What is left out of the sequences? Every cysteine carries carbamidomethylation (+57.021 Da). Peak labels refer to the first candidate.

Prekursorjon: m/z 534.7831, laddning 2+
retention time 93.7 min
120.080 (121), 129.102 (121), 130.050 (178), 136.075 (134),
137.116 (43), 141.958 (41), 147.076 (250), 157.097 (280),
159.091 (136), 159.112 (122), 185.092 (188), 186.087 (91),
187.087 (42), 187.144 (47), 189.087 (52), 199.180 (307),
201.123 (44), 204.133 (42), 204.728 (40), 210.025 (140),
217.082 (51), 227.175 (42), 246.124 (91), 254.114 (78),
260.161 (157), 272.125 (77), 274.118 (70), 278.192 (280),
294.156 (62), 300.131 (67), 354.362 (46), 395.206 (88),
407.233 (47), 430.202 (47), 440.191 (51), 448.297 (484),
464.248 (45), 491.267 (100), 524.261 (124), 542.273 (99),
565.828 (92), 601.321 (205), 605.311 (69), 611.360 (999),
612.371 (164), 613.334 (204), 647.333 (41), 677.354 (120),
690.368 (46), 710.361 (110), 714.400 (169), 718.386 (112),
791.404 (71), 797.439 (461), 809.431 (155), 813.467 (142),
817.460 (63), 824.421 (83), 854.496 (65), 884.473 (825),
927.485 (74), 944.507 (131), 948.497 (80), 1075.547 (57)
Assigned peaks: y2 +PR(+6.02) at 278.192, y4 +GI at 448.297, y5 +Y at 611.360, y6 +W at 797.439, y7 +S at 884.473, y8²⁺ +P at 491.267, b2 +SP at 185.092, b3 +S at 272.125, b3-H2O at 254.114, b4-H2O at 440.191, a2 at 157.097, SW-CO internal at 246.124, SW internal at 274.118, immonium Y at 136.075, immonium W at 159.091
ID: SPSWYGIPR(+6.02) (99%)
PTMs: a heavy SILAC label on R9
Precursor mass error: +2.0 ppm
Matched intensity: 47%
Bonds covered: 6 of 8
Protein match: General transcription factor II-I (GTF2I, P78347)
Residues: 515-523
Order not shown by the fragments: G6-I7, P8-R9

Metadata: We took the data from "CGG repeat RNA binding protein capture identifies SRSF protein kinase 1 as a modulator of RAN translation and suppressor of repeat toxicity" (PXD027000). The biological material was derived from Homo sapiens. Sample conditions: strain: HEK293T; material: cells; extract: FLAG pull-down of PP7-tagged RNA. Digestion: trypsin. The mass spectrometer used was Orbitrap Fusion, with HCD as the fragmentation method.